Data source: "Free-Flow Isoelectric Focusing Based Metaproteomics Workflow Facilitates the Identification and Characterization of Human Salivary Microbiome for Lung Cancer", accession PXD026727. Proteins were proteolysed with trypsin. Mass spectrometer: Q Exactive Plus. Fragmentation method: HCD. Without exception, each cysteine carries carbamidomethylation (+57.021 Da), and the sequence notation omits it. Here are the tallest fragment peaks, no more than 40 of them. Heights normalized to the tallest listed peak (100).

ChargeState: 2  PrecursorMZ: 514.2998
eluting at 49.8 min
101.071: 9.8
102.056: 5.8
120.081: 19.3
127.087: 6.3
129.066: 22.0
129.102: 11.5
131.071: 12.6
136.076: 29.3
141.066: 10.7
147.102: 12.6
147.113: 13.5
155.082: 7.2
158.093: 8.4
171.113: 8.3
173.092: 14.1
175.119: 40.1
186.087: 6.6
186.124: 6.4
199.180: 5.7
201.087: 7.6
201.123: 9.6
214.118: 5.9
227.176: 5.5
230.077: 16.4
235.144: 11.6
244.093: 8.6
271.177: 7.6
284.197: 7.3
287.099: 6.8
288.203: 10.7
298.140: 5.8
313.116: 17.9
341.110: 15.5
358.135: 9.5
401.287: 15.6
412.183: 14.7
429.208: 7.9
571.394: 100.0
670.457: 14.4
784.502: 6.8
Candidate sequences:
#1 AGDNVGLLLR: 99%
Modified residues: none; Theoretical neutral mass: 1026.5822 Da; Measured neutral mass: 1026.585 Da
Matched peaks:
| m/z | ion |
|---|---|
| 571.394 | y5 |
| 175.119 | y1 |
| 129.066 | b2 |
| 230.077 | internal DN |
| 401.287 | y3 |
| 341.110 | b4-NH3 |
| 670.457 | y6 |
| 288.203 | y2 |
| 101.071 | a2 |
| 358.135 | b4 |
| 244.093 | b3 |
| 158.093 | y1-NH3 |
| 171.113 | internal GL |
| 271.177 | y2-NH3 |
| 284.197 | internal GLL |
| 287.099 | internal GDN |
| 784.502 | y7 |
| 186.124 | internal NV-CO |
| 214.118 | internal NV |
| 199.180 | internal LL-CO |
| 227.176 | internal LL |